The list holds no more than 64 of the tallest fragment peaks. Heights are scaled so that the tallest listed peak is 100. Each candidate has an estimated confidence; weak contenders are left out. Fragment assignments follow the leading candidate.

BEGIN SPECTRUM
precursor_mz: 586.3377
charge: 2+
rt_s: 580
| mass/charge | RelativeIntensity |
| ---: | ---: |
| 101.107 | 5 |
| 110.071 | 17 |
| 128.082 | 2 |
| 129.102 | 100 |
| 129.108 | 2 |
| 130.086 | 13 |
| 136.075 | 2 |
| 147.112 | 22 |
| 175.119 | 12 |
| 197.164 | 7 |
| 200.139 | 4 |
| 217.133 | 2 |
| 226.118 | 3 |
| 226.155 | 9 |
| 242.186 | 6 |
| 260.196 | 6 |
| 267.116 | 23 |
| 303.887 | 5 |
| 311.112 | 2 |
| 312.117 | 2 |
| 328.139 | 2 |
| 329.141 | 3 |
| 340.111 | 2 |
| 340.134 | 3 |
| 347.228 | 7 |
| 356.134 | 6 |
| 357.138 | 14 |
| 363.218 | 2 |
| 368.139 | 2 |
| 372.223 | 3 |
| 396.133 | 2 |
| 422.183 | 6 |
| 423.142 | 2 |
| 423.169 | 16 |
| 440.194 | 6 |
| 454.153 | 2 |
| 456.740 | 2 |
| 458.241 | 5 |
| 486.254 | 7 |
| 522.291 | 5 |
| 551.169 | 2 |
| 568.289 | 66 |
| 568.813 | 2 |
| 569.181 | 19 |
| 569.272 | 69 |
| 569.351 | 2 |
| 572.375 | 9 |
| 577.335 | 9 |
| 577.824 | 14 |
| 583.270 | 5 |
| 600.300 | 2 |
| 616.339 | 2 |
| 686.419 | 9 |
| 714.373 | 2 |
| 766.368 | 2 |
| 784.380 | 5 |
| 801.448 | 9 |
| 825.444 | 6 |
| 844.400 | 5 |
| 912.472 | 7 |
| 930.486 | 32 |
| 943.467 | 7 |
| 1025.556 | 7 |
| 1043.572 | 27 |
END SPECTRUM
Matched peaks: 147.112 is y1+ +K; 260.196 is y2+ +L; 347.228 is y3+ +S; 572.375 is y5+ +PK; 686.419 is y6+ +N; 801.448 is y7+ +D; 930.486 is y8+ +E; 1043.572 is y9+ +L; 522.291 is y9++; 242.186 is b2+ +KL; 486.254 is b4+ +ED; 600.300 is b5+ +N; 825.444 is b7+ +PK; 912.472 is b8+ +S; 456.740 is b8++; 1025.556 is b9+ +L; 129.102 is y1-H2O+; 130.086 is y1-NH3+; 583.270 is b5-NH3+; 101.107 is a1+; 577.335 is parent-H2O++; 577.824 is parent-NH3++
Best match: KLEDNPKSLK, 99%
PTMs: none | Calculated mass: 1170.6608 Da | Share of listed intensity explained: 47% | Precursor neutral mass: 1170.661 Da | Stretches of unproven order: P6-K7

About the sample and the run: The sample originates from Homo sapiens. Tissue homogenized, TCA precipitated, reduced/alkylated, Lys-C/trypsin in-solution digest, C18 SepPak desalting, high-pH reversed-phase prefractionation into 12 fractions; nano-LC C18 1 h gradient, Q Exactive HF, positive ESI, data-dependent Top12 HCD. Sample conditions: material: right atrium biopsy; clinical group: mitral valve regurgitation; fraction: 2. The digest was prepared with trypsin. Precursors were fragmented using HCD.